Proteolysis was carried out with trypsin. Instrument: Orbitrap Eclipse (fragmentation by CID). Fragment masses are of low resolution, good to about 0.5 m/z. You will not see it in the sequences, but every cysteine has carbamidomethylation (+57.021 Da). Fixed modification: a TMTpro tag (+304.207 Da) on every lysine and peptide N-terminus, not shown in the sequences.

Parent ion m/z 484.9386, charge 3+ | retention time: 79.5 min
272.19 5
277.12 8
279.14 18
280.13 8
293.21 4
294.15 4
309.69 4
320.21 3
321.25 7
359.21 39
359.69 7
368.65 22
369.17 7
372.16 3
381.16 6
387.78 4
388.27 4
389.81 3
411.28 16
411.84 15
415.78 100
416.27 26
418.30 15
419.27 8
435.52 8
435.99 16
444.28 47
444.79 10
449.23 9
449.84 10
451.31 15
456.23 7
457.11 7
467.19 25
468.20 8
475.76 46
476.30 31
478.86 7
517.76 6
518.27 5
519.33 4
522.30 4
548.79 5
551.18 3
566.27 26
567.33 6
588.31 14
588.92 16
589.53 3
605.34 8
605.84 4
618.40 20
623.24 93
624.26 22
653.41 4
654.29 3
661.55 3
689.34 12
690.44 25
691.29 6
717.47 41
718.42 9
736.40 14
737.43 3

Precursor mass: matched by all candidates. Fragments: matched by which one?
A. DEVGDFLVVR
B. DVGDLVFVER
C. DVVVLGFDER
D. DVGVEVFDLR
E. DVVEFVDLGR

C, which is DVVVLGFDER.

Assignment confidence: 0.99
Interpreted peaks: {"368.65": "y6^2", "415.78": "b5^2", "418.30": "y7^2", "435.52": "b6-H2O^2", "444.28": "b6^2", "566.27": "y4", "567.33": "y4 iso1", "618.40": "b3", "623.24": "y5", "624.26": "y5 iso1", "717.47": "b4", "718.42": "b4 iso1", "736.40": "y6", "737.43": "y6 iso1"}